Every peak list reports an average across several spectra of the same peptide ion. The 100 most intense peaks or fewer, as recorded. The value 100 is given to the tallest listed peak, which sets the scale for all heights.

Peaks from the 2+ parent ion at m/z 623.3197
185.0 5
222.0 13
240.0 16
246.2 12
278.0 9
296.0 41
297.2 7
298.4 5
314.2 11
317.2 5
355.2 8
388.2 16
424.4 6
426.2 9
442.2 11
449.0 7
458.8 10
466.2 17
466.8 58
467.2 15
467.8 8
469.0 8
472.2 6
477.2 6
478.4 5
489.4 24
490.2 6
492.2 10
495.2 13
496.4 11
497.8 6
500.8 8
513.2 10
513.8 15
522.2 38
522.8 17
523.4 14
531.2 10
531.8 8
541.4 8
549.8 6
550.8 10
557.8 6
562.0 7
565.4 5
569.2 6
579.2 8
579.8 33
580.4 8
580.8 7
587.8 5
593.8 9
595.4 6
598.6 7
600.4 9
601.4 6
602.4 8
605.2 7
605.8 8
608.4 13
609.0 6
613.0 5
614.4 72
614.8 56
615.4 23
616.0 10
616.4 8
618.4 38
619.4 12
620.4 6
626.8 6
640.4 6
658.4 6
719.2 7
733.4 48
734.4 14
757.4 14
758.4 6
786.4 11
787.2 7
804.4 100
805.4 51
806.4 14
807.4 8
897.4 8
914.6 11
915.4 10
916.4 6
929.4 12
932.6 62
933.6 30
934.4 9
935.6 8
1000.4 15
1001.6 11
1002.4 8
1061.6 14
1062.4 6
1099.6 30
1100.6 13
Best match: SPEKADETAAVK [almost certain]
Formula: C52H88N14O21 | Backbone bonds with an ion: 11 of 11
Peak assignments: 804.4: y8; 614.4: prec-H2O^2+; 932.6: y9; 466.8: y9^2+; 805.4: y8 13C; 733.4: y7; 618.4: y6; 579.8: y11^2+; 933.6: y9 13C; 1099.6: b11; 489.4: y5; 388.2: y4; 1000.4: b10; 734.4: y7 13C; 757.4: b7; 1061.6: y10; 495.2: b5-H2O; 1100.6: b11 13C; 619.4: y6 13C; 246.2: y2; 929.4: b9; 1001.6: b10 13C; 786.4: y8-H2O; 442.2: b4; 314.2: b3; 513.2: b5; 600.4: y6-H2O or a6; 490.2: y5 13C; 1062.4: y10 13C; 758.4: b7 13C; 424.4: b4-H2O; 317.2: y3; 185.0: b2

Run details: Sample from Danio rerio. Acquired with CID fragmentation. The fragment scans are low resolution (about ±0.5 m/z).